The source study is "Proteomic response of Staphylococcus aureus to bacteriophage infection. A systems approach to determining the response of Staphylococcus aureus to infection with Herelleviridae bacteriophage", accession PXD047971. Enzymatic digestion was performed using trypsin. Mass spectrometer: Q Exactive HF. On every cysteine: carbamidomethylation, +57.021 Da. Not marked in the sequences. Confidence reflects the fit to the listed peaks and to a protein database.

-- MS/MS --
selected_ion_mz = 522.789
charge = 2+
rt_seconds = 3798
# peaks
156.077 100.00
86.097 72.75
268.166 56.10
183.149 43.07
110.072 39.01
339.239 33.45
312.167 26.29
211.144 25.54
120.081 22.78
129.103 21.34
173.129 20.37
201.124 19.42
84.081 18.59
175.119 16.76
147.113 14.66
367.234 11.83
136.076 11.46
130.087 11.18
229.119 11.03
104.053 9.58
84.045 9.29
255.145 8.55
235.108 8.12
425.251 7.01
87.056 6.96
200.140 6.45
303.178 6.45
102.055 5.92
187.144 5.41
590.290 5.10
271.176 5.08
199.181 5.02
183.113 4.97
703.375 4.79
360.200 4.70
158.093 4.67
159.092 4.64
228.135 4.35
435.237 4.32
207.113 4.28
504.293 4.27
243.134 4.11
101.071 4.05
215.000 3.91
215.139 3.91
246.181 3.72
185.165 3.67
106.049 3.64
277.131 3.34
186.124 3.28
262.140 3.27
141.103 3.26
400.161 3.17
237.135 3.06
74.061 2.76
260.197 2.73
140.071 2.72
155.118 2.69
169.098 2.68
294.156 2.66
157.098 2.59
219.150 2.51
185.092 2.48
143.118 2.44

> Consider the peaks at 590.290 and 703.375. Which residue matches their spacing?
Observed 113.085, residue mass 113.084, matched to leucine or isoleucine (L/I).

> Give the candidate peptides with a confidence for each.
DIIIATDAGR (confident)

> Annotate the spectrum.
y1	175.119
y3	303.178
y6	590.290
y7	703.375
b2	229.119
y1-NH3	158.093
a2	201.124
immonium T	74.061
immonium L/I	86.097

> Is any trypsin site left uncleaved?
No missed cleavages.

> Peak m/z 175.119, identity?
The peak at m/z 175.119 is the ion y1, which here means the last residue (R), charge 1+.